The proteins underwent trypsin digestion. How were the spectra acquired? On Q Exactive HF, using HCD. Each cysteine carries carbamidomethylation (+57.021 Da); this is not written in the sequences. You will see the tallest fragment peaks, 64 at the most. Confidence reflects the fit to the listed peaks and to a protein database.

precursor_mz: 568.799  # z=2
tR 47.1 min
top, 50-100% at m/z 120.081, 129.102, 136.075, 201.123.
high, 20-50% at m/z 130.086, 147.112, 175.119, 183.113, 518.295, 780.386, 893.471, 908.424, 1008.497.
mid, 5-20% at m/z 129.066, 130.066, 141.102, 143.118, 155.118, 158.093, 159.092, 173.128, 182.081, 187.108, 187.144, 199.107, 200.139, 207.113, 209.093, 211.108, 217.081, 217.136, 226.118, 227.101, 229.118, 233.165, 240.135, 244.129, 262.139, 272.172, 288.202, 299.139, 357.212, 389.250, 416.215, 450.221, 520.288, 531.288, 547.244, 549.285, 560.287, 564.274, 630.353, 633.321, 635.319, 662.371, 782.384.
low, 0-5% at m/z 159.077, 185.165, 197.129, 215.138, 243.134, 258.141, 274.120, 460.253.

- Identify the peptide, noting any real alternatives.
  - KDIFDETLR - 99%

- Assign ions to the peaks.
  120.081 immonium F; 158.093 y1-NH3; 175.119 y1; 226.118 b2-H2O; 227.101 b2-NH3; 244.129 b2; 288.202 y2; 357.212 b3; 389.250 y3; 518.295 y4; 560.287 precursor-NH3^2; 633.321 y5; 780.386 y6; 893.471 y7; 1008.497 y8

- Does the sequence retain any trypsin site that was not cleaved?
  Missed after K1; count 1.